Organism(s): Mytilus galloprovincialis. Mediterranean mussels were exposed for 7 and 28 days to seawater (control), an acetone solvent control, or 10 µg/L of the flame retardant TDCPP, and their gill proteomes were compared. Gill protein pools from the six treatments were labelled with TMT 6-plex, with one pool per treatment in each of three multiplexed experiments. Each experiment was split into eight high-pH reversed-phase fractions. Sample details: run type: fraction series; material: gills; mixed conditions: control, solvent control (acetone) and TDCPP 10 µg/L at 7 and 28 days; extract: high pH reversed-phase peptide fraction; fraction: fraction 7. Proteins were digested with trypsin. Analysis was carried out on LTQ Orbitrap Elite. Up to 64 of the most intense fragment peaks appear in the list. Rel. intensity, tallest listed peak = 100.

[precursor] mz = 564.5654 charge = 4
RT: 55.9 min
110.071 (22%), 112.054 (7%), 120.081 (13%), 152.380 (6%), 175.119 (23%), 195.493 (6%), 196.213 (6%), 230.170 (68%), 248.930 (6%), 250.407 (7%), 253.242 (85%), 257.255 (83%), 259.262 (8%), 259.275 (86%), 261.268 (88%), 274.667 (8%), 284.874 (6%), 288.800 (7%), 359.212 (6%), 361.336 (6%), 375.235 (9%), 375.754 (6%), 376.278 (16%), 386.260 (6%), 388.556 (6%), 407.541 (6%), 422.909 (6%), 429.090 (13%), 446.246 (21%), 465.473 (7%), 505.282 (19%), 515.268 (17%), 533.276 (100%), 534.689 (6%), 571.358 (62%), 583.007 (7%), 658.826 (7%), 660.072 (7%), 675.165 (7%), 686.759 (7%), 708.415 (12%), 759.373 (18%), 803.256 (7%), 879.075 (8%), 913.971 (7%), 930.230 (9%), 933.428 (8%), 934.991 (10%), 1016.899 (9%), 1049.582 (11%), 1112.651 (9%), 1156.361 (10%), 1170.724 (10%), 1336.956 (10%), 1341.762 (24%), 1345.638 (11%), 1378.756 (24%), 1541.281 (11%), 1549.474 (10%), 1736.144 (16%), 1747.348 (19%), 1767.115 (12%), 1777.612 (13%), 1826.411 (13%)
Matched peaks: 110.071 (immonium H) | 175.119 (y1) | 230.170 (cleaved tag) | 359.212 (b1) | 375.235 (y3) | 446.246 (b2) | 505.282 (a3) | 515.268 (b3-H2O) | 533.276 (b3) | 571.358 (y5) | 708.415 (y6) | 759.373 (b5)
Putative peptide: (+229.16)-ESSPESSSGIK(+229.16)HPVTVR
Est. probability: 99%
Runners-up: none
Modifications: a TMT 6/10/11-plex tag on the N-terminus and a TMT 6/10/11-plex tag on K11
Molecular formula: C91[13C]8H165N25[15N]2O32
Calculated monoisotopic mass: 2254.2323 Da
Error: +0.1 ppm
Cleavages seen: 8 of 16
Measured neutral mass: 2254.232 Da
Order not shown by the fragments: P4-E5, S6-K11, P13-V14, T15-V16